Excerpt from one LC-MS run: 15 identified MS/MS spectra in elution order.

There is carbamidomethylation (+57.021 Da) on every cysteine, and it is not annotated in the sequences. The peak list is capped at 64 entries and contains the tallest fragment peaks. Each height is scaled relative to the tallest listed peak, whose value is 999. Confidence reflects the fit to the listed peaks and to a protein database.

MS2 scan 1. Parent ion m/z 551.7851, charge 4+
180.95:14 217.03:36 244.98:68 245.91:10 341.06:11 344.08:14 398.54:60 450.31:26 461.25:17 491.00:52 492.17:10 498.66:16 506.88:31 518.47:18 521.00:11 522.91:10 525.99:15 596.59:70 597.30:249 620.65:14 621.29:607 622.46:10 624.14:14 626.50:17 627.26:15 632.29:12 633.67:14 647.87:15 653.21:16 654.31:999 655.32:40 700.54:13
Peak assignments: 491.00 -> y8^2, 398.54 -> y10^3, 621.29 -> y16^3, 654.31 -> y17^3, 244.98 -> b2, 450.31 -> b8^2, 506.88 -> b9^2, 217.03 -> a2, 597.30 -> y10^2 or y15^3
Best hit: DEVARPACIPDSVKTRRAY, probable, 90%
Chemical formula: C93H154N30O30S

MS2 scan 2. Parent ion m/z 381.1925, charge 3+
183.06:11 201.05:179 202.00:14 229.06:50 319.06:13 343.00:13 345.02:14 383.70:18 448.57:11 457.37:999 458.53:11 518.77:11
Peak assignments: 457.37 -> y7^2, 229.06 -> b2, 201.05 -> a2
Best hit: DIFNGRKYE, probable, 90%
Chemical formula: C51H76N14O16

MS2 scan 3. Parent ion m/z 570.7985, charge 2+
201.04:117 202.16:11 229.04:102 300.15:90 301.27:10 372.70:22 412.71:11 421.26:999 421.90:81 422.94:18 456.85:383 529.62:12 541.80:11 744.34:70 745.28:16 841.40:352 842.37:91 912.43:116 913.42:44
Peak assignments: 744.34 -> y7, 372.70 -> y7^2, 841.40 -> y8, 421.26 -> y8^2, 912.43 -> y9, 456.85 -> y9^2, 229.04 -> b2, 300.15 -> b3, 201.04 -> a2, 745.28 -> y7 isotope, 842.37 -> y8 isotope, 913.42 -> y9 isotope
Best hit: DIAPPNGESLK, probable, 90%
Chemical formula: C49H81N13O18

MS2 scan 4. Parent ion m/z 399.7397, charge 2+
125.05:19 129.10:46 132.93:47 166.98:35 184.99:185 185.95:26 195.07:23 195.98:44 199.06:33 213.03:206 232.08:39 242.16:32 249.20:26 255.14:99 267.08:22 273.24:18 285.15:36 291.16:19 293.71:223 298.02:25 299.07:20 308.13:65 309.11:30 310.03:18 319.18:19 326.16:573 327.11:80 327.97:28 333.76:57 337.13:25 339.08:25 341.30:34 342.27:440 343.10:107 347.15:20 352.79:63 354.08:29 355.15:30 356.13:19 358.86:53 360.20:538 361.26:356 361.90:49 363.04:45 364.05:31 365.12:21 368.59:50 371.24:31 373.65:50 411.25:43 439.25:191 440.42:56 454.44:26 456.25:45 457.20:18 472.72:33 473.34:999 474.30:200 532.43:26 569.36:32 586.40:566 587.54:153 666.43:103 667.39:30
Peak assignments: 232.08 -> y2, 360.20 -> y3, 473.34 -> y4, 586.40 -> y5, 293.71 -> y5^2, 213.03 -> b2, 326.16 -> b3, 439.25 -> b4, 666.43 -> b6, 456.25 -> y4-NH3, 569.36 -> y5-NH3, 195.07 -> b2-H2O, 308.13 -> b3-H2O, 184.99 -> a2, 411.25 -> a4, 342.27 -> y6^2 or y3-H2O, 440.42 -> b4 isotope, 457.20 -> y4-NH3 isotope, 474.30 -> y4 isotope, 587.54 -> y5 isotope, 667.39 -> b6 isotope
Best hit: DPLIKVN, confident, 99%
Chemical formula: C36H63N9O11

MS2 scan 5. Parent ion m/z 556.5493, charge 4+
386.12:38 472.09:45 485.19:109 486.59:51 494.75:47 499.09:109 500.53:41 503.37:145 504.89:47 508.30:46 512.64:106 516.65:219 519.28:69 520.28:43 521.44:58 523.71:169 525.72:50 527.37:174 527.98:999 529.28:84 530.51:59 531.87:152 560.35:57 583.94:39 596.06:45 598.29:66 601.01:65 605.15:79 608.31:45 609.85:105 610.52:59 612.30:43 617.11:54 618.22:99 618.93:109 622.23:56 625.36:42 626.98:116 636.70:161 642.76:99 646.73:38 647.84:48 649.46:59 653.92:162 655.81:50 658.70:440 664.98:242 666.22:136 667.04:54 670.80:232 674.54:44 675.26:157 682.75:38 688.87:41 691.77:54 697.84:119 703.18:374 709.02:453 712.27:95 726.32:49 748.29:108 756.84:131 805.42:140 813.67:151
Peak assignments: 618.22 -> y10^2, 675.26 -> y11^2, 813.67 -> y13^2, 386.12 -> b3, 485.19 -> b4, 598.29 -> b5, 712.27 -> b6, 658.70 -> b11^2
Best hit: DNRVINYLARTYNRKNNV, confident, 99%
Chemical formula: C95H155N33O29

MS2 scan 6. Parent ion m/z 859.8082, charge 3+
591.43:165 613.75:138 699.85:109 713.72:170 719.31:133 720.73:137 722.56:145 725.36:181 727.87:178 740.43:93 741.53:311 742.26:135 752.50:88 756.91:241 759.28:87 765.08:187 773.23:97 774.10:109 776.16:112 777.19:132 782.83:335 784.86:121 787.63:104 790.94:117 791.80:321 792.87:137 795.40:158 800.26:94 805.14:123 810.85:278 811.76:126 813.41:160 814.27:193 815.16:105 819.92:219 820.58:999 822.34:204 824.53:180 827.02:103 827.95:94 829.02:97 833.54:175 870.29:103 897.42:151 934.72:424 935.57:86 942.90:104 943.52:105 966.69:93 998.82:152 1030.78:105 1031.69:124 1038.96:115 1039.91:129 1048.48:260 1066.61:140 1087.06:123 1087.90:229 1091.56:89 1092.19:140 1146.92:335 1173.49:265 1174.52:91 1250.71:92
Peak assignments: 1066.61 -> y9, 777.19 -> y14^2, 820.58 -> y15^2, 1146.92 -> y21^2, 752.50 -> b7, 699.85 -> b14^2, 813.41 -> b16^2, 870.29 -> b17^2, 934.72 -> b18^2, 998.82 -> b19^2, 1091.56 -> b21^2, 782.83 -> b22^3, 1048.48 -> b20^2 or y9-H2O
Best hit: DAVPKKLDASKASSLNLEKVSYLT, confident, 99%
Chemical formula: C114H193N29O38

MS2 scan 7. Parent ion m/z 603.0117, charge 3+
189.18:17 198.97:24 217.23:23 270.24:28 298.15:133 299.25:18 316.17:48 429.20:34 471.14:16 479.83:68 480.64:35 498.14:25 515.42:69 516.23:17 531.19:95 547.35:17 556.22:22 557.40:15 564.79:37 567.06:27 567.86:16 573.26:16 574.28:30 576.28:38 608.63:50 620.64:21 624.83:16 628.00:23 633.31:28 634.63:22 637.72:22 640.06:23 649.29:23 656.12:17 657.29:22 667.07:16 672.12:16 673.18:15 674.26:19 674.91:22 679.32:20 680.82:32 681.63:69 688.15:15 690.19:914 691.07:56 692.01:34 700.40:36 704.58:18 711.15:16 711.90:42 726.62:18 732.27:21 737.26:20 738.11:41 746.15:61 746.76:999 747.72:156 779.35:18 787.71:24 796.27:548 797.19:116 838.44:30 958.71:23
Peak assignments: 958.71 -> y8, 479.83 -> y8^2, 515.42 -> y9^2, 690.19 -> y11^2, 746.76 -> y12^2, 796.27 -> y13^2, 531.19 -> y13^3, 217.23 -> b2, 316.17 -> b3, 429.20 -> b4, 298.15 -> b3-H2O, 574.28 -> b5-H2O
Best hit: DTVIYWAPLKLKTMK, confident, 99%
Chemical formula: C86H139N19O21S

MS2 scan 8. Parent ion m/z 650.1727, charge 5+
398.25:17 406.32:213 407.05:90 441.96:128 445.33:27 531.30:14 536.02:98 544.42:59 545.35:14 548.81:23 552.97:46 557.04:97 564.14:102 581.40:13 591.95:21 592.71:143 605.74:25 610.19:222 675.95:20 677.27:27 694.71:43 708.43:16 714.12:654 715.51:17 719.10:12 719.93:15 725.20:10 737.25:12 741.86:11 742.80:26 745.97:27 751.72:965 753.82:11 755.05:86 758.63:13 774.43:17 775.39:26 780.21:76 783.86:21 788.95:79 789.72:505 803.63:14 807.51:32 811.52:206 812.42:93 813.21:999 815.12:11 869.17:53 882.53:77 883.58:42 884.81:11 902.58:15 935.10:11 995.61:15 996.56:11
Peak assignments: 445.33 -> y4, 544.42 -> y5, 811.52 -> y8, 406.32 -> y8^2, 882.53 -> y9, 441.96 -> y9^2, 751.72 -> b22^3, 714.12 -> b21^3 or y7, 813.21 -> b24^3 or b7-H2O, 545.35 -> y5 isotope, 812.42 -> y8 isotope, 883.58 -> y9 isotope
Best hit: DGDKTKWGGKGVLKAVGNVNNIIAPAVVKANL, probable, 90%
Chemical formula: C145H244N42O42

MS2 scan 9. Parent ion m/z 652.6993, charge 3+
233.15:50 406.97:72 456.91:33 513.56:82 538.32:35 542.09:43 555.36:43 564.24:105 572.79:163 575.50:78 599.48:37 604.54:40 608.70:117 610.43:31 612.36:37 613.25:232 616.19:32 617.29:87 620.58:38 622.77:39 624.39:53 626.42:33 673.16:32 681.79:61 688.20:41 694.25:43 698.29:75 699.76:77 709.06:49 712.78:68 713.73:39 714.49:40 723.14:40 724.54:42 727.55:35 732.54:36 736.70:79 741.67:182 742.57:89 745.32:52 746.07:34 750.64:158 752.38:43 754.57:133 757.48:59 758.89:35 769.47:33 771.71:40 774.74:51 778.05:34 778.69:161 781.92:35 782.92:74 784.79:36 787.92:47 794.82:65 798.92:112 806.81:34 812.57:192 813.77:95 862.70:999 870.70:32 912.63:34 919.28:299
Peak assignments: 608.70 -> y11^2, 741.67 -> b7, 812.57 -> b8, 572.79 -> b11^2, 798.92 -> b15^2, 862.70 -> b16^2, 919.28 -> b17^2, 613.25 -> b17^3, 742.57 -> b7 isotope
Best hit: DAKTLVIAPAYTTHLQLT, confident, 99%
Chemical formula: C89H146N22O27

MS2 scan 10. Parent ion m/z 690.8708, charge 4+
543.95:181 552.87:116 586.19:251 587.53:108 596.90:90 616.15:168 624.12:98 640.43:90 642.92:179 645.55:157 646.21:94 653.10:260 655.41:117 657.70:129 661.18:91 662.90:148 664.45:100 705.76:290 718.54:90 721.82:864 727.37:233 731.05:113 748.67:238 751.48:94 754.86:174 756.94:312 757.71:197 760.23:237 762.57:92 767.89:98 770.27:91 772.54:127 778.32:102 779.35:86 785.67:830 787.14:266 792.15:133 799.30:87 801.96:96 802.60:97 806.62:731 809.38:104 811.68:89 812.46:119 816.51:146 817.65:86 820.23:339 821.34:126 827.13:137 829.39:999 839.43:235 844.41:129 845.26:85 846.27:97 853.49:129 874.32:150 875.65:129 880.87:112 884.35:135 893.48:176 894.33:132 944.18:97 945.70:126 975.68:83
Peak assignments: 721.82 -> y13^2, 756.94 -> y14^2, 785.67 -> y15^2, 829.39 -> y16^2, 893.48 -> y17^2, 944.18 -> y18^2, 727.37 -> b6, 874.32 -> b7
Best hit: DLQKELFTESGAGTLISRGFVINKH, probable, 90%
Chemical formula: C123H198N34O38

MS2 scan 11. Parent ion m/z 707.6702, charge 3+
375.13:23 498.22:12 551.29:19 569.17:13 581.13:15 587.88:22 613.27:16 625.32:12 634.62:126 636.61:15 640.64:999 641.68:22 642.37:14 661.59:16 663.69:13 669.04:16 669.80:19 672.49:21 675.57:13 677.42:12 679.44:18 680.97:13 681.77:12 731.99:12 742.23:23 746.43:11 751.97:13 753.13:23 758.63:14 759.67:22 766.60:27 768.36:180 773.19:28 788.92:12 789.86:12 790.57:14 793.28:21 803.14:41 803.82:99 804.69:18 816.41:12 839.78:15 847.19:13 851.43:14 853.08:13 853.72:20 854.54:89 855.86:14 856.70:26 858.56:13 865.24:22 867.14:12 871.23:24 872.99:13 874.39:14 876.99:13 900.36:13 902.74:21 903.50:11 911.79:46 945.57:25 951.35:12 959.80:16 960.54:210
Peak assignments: 375.13 -> y3, 768.36 -> y13^2, 803.82 -> y14^2, 911.79 -> y16^2, 640.64 -> y17^3 or b12-H2O^2
Best hit: DSPDTAYFASELKALHPVC, probable, 90%
Chemical formula: C94H141N23O31S

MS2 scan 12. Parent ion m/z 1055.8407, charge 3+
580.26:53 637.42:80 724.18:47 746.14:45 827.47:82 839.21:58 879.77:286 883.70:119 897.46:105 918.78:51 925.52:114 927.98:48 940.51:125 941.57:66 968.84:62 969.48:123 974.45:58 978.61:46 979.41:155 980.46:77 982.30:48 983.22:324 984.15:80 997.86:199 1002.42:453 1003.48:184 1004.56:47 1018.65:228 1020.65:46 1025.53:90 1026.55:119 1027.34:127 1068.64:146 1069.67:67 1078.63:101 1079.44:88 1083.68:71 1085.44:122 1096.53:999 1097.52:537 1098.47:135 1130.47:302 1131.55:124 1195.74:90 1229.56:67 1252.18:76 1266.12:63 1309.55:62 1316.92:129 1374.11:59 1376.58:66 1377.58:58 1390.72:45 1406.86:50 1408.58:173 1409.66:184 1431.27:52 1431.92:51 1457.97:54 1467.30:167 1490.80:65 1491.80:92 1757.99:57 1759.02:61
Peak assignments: 1002.42 -> y9, 1130.47 -> y10, 1229.56 -> y11, 1376.58 -> y12, 1490.80 -> y13, 1757.99 -> y16, 879.77 -> y16^2, 1085.44 -> y20^2, 637.42 -> b6, 724.18 -> b7, 1096.53 -> b10, 1408.58 -> b13, 1018.65 -> b19^2, 1431.27 -> b26^2, 1026.55 -> y19-H2O^2, 979.41 -> b9-H2O, 1390.72 -> b13-H2O, 980.46 -> b9-H2O isotope, 1003.48 -> y9 isotope, 1097.52 -> b10 isotope, 1131.55 -> y10 isotope, 1377.58 -> y12 isotope, 1409.66 -> b13 isotope, 1759.02 -> y16 isotope
Best hit: DAEHALSSWVPSQPAVNFVKPQIEDDAQS, probable, 90%
Chemical formula: C139H209N37O48

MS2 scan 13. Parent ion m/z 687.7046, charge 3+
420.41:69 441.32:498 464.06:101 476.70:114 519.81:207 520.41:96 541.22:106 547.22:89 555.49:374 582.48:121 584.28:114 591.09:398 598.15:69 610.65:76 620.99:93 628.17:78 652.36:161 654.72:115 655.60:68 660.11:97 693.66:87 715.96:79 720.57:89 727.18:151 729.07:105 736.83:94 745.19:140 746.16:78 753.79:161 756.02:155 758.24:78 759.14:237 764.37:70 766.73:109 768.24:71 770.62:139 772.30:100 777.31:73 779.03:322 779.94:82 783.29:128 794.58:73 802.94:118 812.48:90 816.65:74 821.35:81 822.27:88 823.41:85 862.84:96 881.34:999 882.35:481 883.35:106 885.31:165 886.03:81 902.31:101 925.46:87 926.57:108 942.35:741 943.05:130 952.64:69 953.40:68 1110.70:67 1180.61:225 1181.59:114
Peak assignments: 420.41 -> y3, 881.34 -> y7, 441.32 -> y7^2, 952.64 -> y8, 476.70 -> y8^2, 812.48 -> b7, 925.46 -> b8, 519.81 -> b9^2, 555.49 -> b10^2, 1180.61 -> b11, 591.09 -> b11^2, 821.35 -> b15^2, 942.35 -> b17^2, 652.36 -> y5-H2O, 794.58 -> b7-H2O, 882.35 -> y7 isotope, 1181.59 -> b11 isotope
Best hit: DLKIENVLLAAPNSYKLC, probable, 90%
Chemical formula: C92H153N23O28S

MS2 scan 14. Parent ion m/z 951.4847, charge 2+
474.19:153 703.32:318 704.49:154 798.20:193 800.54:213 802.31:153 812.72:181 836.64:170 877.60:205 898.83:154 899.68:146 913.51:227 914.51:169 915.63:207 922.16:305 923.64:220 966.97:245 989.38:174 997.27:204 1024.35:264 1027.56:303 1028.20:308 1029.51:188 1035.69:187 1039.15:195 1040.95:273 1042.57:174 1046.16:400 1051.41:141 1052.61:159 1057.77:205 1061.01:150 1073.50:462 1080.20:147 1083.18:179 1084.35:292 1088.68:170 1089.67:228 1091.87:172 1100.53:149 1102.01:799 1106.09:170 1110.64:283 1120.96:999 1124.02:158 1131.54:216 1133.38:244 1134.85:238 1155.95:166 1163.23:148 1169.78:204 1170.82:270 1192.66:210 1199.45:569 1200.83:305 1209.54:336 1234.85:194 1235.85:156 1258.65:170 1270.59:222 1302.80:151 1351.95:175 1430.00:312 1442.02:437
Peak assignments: 703.32 -> y7, 802.31 -> y8, 474.19 -> b5, 1100.53 -> b10, 1199.45 -> b11, 1270.59 -> b12, 704.49 -> y7 isotope
Best hit: [Acetyl]-SSSAVSPKQWVAGLNSEL, probable, 90%
Chemical formula: C83H132N22O29

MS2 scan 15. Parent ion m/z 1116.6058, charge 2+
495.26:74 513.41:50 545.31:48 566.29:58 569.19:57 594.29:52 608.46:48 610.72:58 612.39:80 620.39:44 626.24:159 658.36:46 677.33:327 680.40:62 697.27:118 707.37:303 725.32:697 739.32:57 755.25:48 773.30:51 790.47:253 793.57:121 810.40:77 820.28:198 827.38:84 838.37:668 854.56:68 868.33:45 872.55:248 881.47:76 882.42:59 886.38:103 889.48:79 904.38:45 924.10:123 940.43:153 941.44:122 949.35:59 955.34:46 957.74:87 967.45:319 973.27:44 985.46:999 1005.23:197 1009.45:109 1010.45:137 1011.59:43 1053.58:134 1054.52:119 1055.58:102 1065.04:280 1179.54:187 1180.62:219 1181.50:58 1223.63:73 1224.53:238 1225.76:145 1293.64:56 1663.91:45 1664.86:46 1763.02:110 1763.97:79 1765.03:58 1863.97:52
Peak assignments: 881.47 -> y8, 1009.45 -> y9, 1179.54 -> y11, 967.45 -> y18^2, 827.38 -> b8, 940.43 -> b9, 1053.58 -> b10, 1223.63 -> b12, 725.32 -> b14^2
Best hit: DAILEDVALLGIKPDVVTYTS, probable, 90%
Chemical formula: C101H166N22O34

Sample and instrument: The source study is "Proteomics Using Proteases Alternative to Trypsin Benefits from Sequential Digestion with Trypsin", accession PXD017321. The biological material was derived from Schizosaccharomyces pombe OY26. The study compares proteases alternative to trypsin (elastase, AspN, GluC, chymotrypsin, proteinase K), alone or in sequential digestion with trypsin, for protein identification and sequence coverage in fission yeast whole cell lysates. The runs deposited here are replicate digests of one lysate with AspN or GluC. Digestion enzyme: Asp-N. Spectra from LTQ Orbitrap Elite, fragmentation method CID. Low-resolution MS/MS; allow 0.5 m/z on fragment masses.